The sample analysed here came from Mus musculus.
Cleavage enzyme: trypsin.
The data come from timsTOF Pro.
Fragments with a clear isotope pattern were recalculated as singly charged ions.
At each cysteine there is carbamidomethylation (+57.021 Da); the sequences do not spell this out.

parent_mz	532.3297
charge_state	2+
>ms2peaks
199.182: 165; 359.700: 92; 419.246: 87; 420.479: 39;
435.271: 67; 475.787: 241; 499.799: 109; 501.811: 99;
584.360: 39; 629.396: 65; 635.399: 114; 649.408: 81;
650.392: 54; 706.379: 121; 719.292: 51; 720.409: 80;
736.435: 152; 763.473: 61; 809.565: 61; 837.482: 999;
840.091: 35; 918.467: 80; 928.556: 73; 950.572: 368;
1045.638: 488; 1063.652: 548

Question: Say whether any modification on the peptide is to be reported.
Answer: Yes, list hydroxyisobutyrylation on K5.

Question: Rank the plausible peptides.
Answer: ILTSK(hib)FLR, 90%

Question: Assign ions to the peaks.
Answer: a2 = 199.182; y6^2+ = 419.246; y3 = 435.271; y7^2+ = 475.787; b5 = 629.396; y4 = 649.408; y5 = 736.435; y6 = 837.482; y7 = 950.572; precursor = 1063.652

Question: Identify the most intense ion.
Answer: For m/z 837.482, the assignment is y6: the last 6 residues (TSKFLR), charge 1+.

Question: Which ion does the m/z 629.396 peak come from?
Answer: For m/z 629.396, the assignment is b5: the first 5 residues (ILTSK), charge 1+.

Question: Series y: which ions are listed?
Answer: y3, y4, y5, y6 and y7.